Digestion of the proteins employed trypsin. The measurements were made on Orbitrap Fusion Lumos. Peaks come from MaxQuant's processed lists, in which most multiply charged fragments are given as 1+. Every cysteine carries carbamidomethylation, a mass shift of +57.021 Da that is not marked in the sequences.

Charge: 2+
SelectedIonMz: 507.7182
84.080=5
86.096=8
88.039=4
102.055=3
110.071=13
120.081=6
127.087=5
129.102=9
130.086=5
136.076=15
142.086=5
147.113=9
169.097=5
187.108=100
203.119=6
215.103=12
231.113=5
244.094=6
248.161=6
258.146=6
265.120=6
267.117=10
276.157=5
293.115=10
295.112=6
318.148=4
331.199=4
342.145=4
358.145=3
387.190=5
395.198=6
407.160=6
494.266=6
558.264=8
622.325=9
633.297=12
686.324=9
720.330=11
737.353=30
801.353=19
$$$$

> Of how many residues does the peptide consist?
8 residues long.

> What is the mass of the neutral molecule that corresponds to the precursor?
Using (m/z − 1.00728) × 2, the mass is 1013.422 Da.

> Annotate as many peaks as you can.
y1 +K = 147.113; y2 +E = 276.157; y5 +PME = 633.297; y6 +S = 720.330; b2 +M[Oxidation]F = 295.112; y1-H2O = 129.102; y1-NH3 = 130.086; y2-H2O = 258.146; y3-H2O = 387.190; b2-CH4SO = 231.113; b3-CH4SO = 318.148; a2 = 267.117; imm. K-NH3 = 84.080; imm. E = 102.055; imm. F = 120.081

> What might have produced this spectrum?
M[Oxidation]FSPMEEK (secure, 99%)

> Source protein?
AF4/FMR2 family member 4 (AFF4, Q9UHB7), residues 692 to 699.